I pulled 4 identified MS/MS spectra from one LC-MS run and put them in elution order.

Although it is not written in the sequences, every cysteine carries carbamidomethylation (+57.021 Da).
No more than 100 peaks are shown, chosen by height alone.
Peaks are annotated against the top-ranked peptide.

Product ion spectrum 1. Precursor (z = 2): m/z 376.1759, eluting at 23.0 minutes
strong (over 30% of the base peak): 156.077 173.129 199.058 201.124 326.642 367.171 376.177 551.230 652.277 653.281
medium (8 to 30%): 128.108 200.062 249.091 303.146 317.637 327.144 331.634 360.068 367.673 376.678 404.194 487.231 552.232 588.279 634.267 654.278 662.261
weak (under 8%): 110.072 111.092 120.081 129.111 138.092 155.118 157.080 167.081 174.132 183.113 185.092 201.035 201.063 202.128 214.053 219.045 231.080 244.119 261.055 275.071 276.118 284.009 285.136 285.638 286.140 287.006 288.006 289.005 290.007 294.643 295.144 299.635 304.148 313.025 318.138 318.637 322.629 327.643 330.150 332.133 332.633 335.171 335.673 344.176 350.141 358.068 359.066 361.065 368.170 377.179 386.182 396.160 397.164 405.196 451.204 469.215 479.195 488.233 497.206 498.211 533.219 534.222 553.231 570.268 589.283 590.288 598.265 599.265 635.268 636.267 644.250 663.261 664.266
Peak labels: 156.08: y1 | 303.15: y2 | 404.19: y3 | 551.23: y4 | 276.12: y4++ | 652.28: y5 | 326.64: y5++ | 201.12: b2 | 285.14: y2-H2O | 386.18: y3-H2O | 487.23: y4-CH4SO | 533.22: y4-H2O | 244.12: y4-CH4SO++ | 588.28: y5-CH4SO | 634.27: y5-H2O | 294.64: y5-CH4SO++ | 317.64: y5-H2O++ | 183.11: b2-H2O | 330.15: b3-H2O | 173.13: a2 | 344.18: precursor-CH4SO++ | 367.17: precursor-H2O++ | 376.18: precursor++ | 231.08: int. TM(ox)-H2O | 249.09: int. TM(ox) | 350.14: int. TM(ox)T | 396.16: int. M(ox)TF | 497.21: int. TM(ox)TF | 110.07: immonium H | 120.08: immonium F | 157.08: y1 13C | 174.13: a2 13C | 202.13: b2 13C | 286.14: y2-H2O 13C | 295.14: y5-CH4SO++ 13C | 304.15: y2 13C | 318.14: y5-H2O++ 13C | 318.64: y5-H2O++ 13C2 | 327.14: y5++ 13C | 327.64: y5++ 13C2 | 367.67: precursor-H2O++ 13C | 368.17: precursor-H2O++ 13C2 | 376.68: precursor++ 13C | 377.18: precursor++ 13C2 | 397.16: int. M(ox)TF 13C | 405.20: y3 13C | 488.23: y4-CH4SO 13C | 498.21: int. TM(ox)TF 13C | 534.22: y4-H2O 13C | 552.23: y4 13C | 553.23: y4 13C2 | 589.28: y5-CH4SO 13C | 590.29: y5-CH4SO 13C2 | 635.27: y5-H2O 13C | 636.27: y5-H2O 13C2 | 653.28: y5 13C | 654.28: y5 13C2
Peptide: VTM(ox)TFH (0.99)
Chemical formula: C33H50N8O10S
Protein's organism: Homo sapiens
Neutral mass: 750.337 Da
Residues the ladder does not order: none

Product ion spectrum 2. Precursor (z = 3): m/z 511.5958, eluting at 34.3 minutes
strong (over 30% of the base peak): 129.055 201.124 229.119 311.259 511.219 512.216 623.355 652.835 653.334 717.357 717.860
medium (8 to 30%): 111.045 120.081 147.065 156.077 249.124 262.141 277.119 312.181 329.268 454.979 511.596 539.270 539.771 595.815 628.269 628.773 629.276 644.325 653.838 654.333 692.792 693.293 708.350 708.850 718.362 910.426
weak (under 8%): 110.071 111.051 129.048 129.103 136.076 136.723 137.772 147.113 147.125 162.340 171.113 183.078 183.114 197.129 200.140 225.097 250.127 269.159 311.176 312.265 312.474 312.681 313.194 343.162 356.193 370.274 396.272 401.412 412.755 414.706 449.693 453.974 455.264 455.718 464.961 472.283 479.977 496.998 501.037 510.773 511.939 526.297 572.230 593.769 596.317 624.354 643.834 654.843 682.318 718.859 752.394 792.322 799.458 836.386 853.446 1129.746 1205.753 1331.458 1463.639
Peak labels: 156.08: y1 | 269.16: y2 | 356.19: y3 | 455.26: y4 | 526.30: y5 | 623.36: y6 | 312.18: y6++ | 752.39: y7 | 853.45: y8 | 539.27: y10++ | 595.82: y11++ | 652.84: y12++ | 717.36: y13++ | 229.12: b2 | 343.16: b3 | 910.43: b8 | 455.72: b8++ | 643.83: y12-H2O++ | 644.33: y12-NH3++ | 708.35: y13-H2O++ | 201.12: a2 | 511.60: precursor+++ | 171.11: int. AV | 225.10: int. SH | 110.07: immonium H | 312.68: y6++ 13C | 539.77: y10++ 13C | 596.32: y11++ 13C | 624.35: y6 13C | 653.33: y12++ 13C | 653.84: y12++ 13C2 | 708.85: y13-H2O++ 13C | 717.86: y13++ 13C | 718.36: y13++ 13C2 | 718.86: y13++ 13C3
Peptide: VENISHTEPAVSLH (0.99)
Chemical formula: C66H105N19O23
Protein's organism: Homo sapiens
Neutral mass: 1531.766 Da
Residues the ladder does not order: S5-H6

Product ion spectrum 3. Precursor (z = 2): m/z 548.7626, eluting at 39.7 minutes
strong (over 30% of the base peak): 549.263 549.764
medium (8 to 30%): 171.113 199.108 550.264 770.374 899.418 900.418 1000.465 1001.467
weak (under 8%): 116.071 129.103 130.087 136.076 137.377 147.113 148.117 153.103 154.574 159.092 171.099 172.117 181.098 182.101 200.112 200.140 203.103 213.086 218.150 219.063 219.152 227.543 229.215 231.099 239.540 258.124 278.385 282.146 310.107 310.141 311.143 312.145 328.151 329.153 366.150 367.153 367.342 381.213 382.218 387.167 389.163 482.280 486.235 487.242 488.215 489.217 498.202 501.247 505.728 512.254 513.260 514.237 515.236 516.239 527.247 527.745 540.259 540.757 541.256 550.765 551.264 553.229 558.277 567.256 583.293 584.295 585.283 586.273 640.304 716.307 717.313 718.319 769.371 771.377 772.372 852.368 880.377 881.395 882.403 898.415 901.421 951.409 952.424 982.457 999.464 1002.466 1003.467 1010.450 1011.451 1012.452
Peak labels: 147.11: y1 | 218.15: y2 | 381.21: y3 | 512.25: y4 | 583.29: y5 | 769.37: y6 | 898.42: y7 | 999.46: y8 | 199.11: b2 | 328.15: b3 | 716.31: b6 | 129.10: y1-H2O | 130.09: y1-NH3 | 200.14: y2-H2O | 881.40: y7-NH3 | 181.10: b2-H2O | 310.14: b3-H2O | 567.26: b5-H2O | 171.11: a2 | 203.10: int. TE-CO | 213.09: int. TE-H2O | 231.10: int. TE | 258.12: int. WA | 366.15: int. AMY | 387.17: int. EWA | 389.16: int. WAM | 488.22: int. TEWA | 136.08: immonium Y | 159.09: immonium W | 148.12: y1 13C | 172.12: a2 13C | 182.10: b2-H2O 13C | 200.11: b2 13C | 219.15: y2 13C | 311.14: b3-H2O 13C | 312.15: b3-H2O 13C2 | 329.15: b3 13C | 382.22: y3 13C | 882.40: y7-NH3 13C
Peptide: PTEWAMYAK (0.99)
Chemical formula: C51H73N11O14S
Protein's organism: Homo sapiens
Neutral mass: 1095.511 Da
Residues the ladder does not order: none

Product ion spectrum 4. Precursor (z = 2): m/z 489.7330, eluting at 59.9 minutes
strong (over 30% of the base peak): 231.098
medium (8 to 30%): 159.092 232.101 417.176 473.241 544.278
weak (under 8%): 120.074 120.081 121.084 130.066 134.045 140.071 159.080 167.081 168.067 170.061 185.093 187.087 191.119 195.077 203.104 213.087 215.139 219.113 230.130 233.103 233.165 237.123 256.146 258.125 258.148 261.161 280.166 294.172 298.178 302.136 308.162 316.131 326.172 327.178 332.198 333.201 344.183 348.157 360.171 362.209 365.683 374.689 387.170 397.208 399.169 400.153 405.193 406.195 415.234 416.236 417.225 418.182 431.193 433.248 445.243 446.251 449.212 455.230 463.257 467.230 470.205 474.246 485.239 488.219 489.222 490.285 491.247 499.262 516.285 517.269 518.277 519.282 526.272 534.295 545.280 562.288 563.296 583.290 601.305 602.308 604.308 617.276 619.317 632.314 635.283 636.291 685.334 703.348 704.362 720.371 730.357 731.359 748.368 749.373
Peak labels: 134.05: y1 | 417.18: y3 | 635.28: y5 | 231.10: b2 | 344.18: b3 | 562.29: b5 | 748.37: b6 | 399.17: y3-H2O | 470.21: y4-H2O | 617.28: y5-H2O | 213.09: b2-H2O | 326.17: b3-H2O | 473.24: b4-H2O | 544.28: b5-H2O | 730.36: b6-H2O | 203.10: a2 | 534.30: a5 | 720.37: a6 | 191.12: int. FA-CO | 215.14: int. TL | 219.11: int. FA | 230.13: int. AW-CO | 233.17: int. LF-CO | 258.13: int. AW | 261.16: int. LF | 332.20: int. LFA | 362.21: int. TLF | 405.19: int. FAW | 433.25: int. TLFA | 518.28: int. LFAW | 120.08: immonium F | 159.09: immonium W | 121.08: immonium F 13C | 232.10: b2 13C | 233.10: b2 13C2 | 327.18: b3-H2O 13C | 333.20: int. LFA 13C | 406.20: int. FAW 13C | 418.18: y3 13C | 474.25: b4-H2O 13C | 519.28: int. LFAW 13C | 545.28: b5-H2O 13C | 563.30: b5 13C | 636.29: y5 13C | 731.36: b6-H2O 13C | 749.37: b6 13C
Peptide: ETLFAWPD (0.95)
Chemical formula: C47H63N9O14
Protein's organism: Homo sapiens
Neutral mass: 977.451 Da
Residues the ladder does not order: E1-T2, F4-A5

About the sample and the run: In terms of species, the sample is from Homo sapiens. Precursor fragmentation: HCD.